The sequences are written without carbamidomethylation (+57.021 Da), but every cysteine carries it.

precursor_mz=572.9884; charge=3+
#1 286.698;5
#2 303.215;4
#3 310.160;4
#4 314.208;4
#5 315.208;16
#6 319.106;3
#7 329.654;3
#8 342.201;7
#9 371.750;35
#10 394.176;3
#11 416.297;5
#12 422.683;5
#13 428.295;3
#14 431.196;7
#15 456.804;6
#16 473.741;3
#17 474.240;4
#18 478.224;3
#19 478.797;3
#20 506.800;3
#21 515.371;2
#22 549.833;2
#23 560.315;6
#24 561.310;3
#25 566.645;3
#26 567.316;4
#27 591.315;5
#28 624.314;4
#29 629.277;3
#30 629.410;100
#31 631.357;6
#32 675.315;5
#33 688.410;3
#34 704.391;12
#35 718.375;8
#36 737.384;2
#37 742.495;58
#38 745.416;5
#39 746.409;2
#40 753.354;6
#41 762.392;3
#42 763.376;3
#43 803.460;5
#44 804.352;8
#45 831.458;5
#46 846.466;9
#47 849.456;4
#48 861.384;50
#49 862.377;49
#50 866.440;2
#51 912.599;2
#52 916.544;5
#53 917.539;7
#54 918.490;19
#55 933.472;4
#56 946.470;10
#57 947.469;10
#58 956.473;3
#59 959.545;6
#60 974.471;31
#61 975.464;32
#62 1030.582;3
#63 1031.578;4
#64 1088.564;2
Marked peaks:
  303.22 y2
  416.30 y3
  515.37 y4
  286.70 y5(2+)
  629.41 y6
  315.21 y6(2+)
  742.50 y7
  371.75 y7(2+)
  428.30 y8(2+)
  912.60 y9
  456.80 y9(2+)
  549.83 y11(2+)
  675.32 b6
  861.38 b8
  431.20 b8(2+)
  974.47 b9
  329.65 b6-NH3(2+)
  394.18 b7-NH3(2+)
  422.68 b8-NH3(2+)
  946.47 a9
  947.47 a9 M+1
Peptide: ERFNAGEGIIGGVLKR isolated at M+1
Est. probability: 90%
Modifications: none
Chemical formula: C75H126N24O22
Calculated mass: 1714.9479 Da
Explained intensity: 57%
Cleavages seen: 10 of 15
Measured neutral mass: 1715.943 Da (M+1 peak)
Looks chimeric with: VELVLLTSDR, 2+, precursor 572.83. Ions: b3 342.20, y4 478.22, y6 704.39, y7 803.46, y8 916.54

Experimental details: Proteins were proteolysed with trypsin. The instrument in this experiment was Orbitrap Exploris 480; ions were fragmented by HCD.